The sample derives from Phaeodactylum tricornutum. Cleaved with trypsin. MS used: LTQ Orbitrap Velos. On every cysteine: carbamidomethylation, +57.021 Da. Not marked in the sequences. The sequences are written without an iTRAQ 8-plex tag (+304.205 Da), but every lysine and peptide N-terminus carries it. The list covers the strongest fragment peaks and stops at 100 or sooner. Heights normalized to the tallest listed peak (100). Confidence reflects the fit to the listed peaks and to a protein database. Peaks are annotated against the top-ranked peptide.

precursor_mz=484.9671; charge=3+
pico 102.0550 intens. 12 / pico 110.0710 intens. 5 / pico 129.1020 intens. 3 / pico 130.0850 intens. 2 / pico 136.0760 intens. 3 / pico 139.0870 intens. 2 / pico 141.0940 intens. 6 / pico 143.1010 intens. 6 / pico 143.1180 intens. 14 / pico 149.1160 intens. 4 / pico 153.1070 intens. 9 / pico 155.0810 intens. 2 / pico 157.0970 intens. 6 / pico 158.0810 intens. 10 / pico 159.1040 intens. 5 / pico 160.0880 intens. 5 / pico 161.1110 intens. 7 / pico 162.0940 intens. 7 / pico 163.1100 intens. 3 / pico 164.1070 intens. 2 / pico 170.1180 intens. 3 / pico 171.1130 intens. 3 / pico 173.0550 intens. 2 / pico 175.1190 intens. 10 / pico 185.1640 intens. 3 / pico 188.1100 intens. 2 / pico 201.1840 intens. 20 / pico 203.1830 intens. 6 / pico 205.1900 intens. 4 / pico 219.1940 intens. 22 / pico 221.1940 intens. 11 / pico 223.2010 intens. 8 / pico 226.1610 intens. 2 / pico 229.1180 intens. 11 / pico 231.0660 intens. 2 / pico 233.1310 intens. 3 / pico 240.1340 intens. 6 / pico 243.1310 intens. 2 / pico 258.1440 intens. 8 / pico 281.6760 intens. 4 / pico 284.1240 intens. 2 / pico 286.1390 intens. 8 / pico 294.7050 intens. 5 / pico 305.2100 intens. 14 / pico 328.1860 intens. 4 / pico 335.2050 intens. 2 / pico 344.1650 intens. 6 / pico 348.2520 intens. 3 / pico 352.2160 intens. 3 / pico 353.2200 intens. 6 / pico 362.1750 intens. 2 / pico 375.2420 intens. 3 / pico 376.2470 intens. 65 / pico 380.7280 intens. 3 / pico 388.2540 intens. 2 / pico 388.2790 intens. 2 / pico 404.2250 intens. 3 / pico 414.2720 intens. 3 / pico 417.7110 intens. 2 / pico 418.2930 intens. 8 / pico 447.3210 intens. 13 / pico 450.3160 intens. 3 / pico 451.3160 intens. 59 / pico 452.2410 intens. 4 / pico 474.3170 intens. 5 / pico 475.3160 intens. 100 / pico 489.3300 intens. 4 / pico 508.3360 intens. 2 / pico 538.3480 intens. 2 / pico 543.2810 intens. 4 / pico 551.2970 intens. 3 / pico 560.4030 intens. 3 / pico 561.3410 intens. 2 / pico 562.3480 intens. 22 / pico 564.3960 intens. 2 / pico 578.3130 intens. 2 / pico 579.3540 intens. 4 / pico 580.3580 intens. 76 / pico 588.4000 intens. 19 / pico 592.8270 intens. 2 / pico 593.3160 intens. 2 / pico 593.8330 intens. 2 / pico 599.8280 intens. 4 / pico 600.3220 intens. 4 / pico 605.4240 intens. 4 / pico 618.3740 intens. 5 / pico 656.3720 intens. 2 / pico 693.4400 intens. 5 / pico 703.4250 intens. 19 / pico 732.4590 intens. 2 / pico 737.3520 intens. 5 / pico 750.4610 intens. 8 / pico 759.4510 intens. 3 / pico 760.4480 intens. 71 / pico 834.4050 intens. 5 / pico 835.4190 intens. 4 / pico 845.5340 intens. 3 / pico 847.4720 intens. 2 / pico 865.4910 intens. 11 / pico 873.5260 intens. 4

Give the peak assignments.
ion	m/z
y1	451.3160
y1^2	226.1610
y2	580.3580
y3	693.4400
y4	750.4610
y5	865.4910
b1	376.2470
b2	475.3160
b3	588.4000
b4	703.4250
b5	760.4480
b6	873.5260
y2-H2O	562.3480
y2-H2O^2	281.6760
y4-H2O	732.4590
y5-H2O	847.4720
a1	348.2520
a2	447.3210
a3	560.4030
a6	845.5340
GI-CO internal	143.1180
GI internal	171.1130
DG internal	173.0550
ID internal	229.1180
IE internal	243.1310
IDG internal	286.1390
VID internal	328.1860
immonium E	102.0550
cleaved tag	305.2100

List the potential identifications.
AVIDGIEK
Est. probability: 99%

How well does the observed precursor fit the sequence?
The calculated m/z is 484.9676, so the error is -1.0 ppm.

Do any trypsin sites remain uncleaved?
Zero.